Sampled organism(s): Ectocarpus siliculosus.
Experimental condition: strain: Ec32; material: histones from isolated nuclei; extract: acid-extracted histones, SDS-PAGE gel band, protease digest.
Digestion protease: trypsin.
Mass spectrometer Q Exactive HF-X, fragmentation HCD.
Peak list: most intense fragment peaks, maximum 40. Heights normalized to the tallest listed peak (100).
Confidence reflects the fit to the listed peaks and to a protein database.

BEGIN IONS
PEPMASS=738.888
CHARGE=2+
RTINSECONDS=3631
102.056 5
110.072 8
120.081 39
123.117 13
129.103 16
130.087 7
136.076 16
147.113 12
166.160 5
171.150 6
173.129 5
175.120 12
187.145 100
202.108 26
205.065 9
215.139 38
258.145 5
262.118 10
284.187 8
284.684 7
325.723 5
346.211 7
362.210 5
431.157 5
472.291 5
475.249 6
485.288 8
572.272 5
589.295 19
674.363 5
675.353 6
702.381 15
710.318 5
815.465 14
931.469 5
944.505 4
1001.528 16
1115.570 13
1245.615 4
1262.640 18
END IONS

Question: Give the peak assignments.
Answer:
147.113: y1
346.211: y3
475.249: y4
589.295: y5
702.381: y6
815.465: y7
944.505: y8
1001.528: y9
1115.570: y10
1262.640: y11
215.139: b2
362.210: b3
129.103: y1-18
130.087: y1-17
258.145: y2-17
572.272: y5-17
1245.615: y11-17
187.145: a2
262.118: internal FN
102.056: E immonium
120.081: F immonium

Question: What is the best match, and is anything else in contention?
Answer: TIFNGELINEAQK (prob. 99%)

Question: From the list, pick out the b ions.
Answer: b2 and b3.

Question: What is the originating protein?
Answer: Uncharacterized protein (Esi_0777_0001, D7G6N2), residues 7 to 19.